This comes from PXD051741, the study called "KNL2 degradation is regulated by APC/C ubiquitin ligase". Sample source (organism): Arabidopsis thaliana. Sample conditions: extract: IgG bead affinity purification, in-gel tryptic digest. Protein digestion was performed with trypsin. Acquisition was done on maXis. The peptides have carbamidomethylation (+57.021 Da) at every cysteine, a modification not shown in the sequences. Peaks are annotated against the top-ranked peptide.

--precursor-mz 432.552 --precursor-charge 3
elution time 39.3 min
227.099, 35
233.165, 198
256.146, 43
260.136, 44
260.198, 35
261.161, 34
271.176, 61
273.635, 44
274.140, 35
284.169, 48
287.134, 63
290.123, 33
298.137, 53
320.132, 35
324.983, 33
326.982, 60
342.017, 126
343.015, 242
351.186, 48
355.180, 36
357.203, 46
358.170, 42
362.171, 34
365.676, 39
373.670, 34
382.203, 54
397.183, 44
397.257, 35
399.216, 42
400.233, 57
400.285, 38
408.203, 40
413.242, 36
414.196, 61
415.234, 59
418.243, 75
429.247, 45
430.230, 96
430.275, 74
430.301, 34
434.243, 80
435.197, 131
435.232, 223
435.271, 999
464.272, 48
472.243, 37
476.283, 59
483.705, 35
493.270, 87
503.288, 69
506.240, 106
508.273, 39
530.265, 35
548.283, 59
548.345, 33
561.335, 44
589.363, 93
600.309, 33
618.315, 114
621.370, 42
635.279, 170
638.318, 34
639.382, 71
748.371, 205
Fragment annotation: 506.24 y4+; 635.28 y5+; 748.37 y6+; 227.10 b2+; 298.14 b3+; 435.20 b4+; 548.28 b5+; 287.13 y2-NH3+; 358.17 y3-NH3+; 365.68 y6-H2O++; 530.27 b5-H2O+
Proposed sequence: PEAHILEMAER (very strong)
Mods: none | Intensity explained: 18% | Bonds covered: 6 of 10 | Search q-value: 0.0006 | Peptide ends: one end was not made by the enzyme